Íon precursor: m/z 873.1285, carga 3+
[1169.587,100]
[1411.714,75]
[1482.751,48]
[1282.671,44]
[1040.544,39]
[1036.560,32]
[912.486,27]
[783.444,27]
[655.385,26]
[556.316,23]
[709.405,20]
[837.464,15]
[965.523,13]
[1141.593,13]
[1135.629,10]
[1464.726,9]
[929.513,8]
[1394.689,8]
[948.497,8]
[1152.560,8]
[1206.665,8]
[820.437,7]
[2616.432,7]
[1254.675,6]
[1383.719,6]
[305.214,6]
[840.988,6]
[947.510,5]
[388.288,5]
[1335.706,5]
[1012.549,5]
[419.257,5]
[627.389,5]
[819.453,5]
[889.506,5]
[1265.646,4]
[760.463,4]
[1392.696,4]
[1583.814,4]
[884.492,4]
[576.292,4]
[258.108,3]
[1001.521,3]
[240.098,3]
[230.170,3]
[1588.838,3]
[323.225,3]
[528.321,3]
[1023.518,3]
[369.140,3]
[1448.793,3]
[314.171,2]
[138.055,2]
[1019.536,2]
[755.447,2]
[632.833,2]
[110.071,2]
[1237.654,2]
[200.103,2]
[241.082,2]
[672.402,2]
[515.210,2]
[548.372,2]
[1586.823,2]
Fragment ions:
m/z 110.071: imm H
m/z 200.103: internal AQ
m/z 240.098: internal QE-H2O
m/z 258.108: internal QE
m/z 305.214: tag ion
m/z 314.171: internal LEA
m/z 419.257: b1
m/z 515.210: internal QEQE
m/z 528.321: a2
m/z 556.316: b2
m/z 576.292: b7-H2O++
m/z 627.389: a3
m/z 632.833: b8-H2O++
m/z 655.385: b3
m/z 709.405: y3
m/z 755.447: a4
m/z 760.463: internal AQQK(+304.21)
m/z 783.444: b4
m/z 819.453: y4-H2O
m/z 820.437: y4-NH3
m/z 837.464: y4
m/z 884.492: a5
m/z 912.486: b5
m/z 947.510: y5-H2O
m/z 948.497: y5-NH3
m/z 965.523: y5
m/z 1012.549: a6
m/z 1019.536: y6-NH3
m/z 1023.518: b6-NH3
m/z 1036.560: y6
m/z 1040.544: b6
m/z 1135.629: y7
m/z 1141.593: a7
m/z 1152.560: b7-NH3
m/z 1169.587: b7
m/z 1206.665: y8
m/z 1254.675: a8
m/z 1265.646: b8-NH3
m/z 1282.671: b8
m/z 1335.706: y9
m/z 1383.719: a9
m/z 1394.689: b9-NH3
m/z 1411.714: b9
m/z 1448.793: y10
m/z 1482.751: b10
Top hit: (+304.21)-NHVQEQELEAVAQQK(+304.21)EE
Est. probability: 0.99
Precursor error: -0.1 ppm; Order taken from the database: K15-E17

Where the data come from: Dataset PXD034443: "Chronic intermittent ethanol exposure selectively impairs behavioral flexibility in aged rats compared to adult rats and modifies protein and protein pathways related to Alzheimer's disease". Derived from Rattus norvegicus. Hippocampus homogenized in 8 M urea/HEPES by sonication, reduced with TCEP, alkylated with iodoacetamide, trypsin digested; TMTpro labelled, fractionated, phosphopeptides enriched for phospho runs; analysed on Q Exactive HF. Experimental condition: material: hippocampus; time: young adult (8 weeks old at start); tmt mix: ethanol gavage and water gavage rats; fraction: 9. Proteolysis was carried out with trypsin. The mass spectrometer was Q Exactive HF.